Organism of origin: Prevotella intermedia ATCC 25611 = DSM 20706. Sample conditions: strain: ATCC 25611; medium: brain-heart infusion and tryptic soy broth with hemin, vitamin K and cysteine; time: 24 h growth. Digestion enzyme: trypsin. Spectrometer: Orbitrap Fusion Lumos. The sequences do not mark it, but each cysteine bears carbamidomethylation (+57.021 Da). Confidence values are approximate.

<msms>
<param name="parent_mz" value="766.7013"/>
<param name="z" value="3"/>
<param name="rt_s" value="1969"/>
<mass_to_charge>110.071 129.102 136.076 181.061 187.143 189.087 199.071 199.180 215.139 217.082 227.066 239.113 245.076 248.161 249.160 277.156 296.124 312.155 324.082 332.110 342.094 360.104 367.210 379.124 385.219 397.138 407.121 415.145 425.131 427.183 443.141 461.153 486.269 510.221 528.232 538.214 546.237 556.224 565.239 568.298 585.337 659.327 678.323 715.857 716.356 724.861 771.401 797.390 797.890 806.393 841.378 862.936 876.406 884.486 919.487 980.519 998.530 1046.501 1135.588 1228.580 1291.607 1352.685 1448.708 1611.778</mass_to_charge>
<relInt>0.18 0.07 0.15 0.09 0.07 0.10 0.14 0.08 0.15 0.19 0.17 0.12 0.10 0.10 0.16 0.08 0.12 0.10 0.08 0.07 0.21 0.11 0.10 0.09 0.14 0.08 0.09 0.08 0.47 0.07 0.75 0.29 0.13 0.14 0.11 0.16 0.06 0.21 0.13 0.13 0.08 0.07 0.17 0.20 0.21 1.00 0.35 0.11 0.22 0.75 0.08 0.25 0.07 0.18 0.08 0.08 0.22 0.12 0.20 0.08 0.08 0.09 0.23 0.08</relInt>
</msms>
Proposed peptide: EDDTIIYPSEHNIGEVTHTK
Reliability: almost certain, 99%
Modified residues: none | Monoisotopic mass: 2297.0812 Da | Precursor mass error: +0.4 ppm | Precursor neutral mass: 2297.082 Da
Ions assigned:
724.861,y13^2+
443.141,b4-H2O
806.393,y14^2+
771.401,y7
461.153,b4
862.936,y15^2+
1448.708,y13
998.530,y9
797.890,y14-H2O^2+ isotope
342.094,b3-H2O
556.224,b5-H2O
716.356,y13-H2O^2+ isotope
715.857,y13-H2O^2+
1135.588,y10
217.082,a2
884.486,y8
110.071,Imm-H
227.066,b2-H2O
678.323,internal-PSEHNI
249.160,internal-IY-CO
215.139,internal-TI
136.076,Imm-Y
385.219,y3
568.298,y10^2+
486.269,y4
565.239,internal-PSEHN
239.113,internal-TH
797.390,y14-H2O^2+
360.104,b3
245.076,b2
367.210,y3-H2O
248.161,y2
1611.778,y14
980.519,y9-H2O
585.337,y5
277.156,internal-IY
187.143,internal-TI-CO
332.110,a3
129.102,y1-H2O